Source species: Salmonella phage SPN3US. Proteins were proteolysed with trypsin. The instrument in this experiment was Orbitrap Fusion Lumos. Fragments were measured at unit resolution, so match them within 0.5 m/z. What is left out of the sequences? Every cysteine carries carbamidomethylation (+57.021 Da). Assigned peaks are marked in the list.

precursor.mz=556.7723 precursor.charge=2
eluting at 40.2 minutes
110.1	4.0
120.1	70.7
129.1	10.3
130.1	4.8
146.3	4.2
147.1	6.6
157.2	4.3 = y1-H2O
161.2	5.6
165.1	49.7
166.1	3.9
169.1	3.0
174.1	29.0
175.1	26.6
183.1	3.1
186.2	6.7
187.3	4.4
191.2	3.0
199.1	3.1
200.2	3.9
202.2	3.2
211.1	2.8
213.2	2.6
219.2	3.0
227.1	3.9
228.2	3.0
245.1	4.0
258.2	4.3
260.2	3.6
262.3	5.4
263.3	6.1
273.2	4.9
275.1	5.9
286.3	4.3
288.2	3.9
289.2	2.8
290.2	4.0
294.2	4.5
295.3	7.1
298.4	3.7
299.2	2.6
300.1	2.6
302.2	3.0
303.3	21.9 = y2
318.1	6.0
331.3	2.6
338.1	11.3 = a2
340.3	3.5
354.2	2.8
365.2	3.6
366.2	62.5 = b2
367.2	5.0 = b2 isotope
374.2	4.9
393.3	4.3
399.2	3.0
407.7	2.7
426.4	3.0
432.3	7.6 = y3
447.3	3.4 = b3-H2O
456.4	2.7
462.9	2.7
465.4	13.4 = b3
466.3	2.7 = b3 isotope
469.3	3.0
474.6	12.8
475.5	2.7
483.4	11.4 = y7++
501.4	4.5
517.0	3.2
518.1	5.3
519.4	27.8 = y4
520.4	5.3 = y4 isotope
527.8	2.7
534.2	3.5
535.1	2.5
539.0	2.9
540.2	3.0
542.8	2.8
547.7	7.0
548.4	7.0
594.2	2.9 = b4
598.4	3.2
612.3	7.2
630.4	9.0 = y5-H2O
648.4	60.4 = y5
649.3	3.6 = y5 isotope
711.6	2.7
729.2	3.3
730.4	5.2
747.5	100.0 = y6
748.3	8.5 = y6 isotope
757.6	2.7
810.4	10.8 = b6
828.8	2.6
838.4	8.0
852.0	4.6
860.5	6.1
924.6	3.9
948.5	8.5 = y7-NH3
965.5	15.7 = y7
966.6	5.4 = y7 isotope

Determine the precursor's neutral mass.
Neutral mass = 2 × (m/z − 1.00728) = 1111.530 Da.

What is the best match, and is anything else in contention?
FW(diox)VESEKR
Reliability: 90%

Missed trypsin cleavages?
1 left uncut: after K7.

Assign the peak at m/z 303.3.
The signal at m/z 303.3 corresponds to y2, namely the last 2 residues (KR), charge 1+.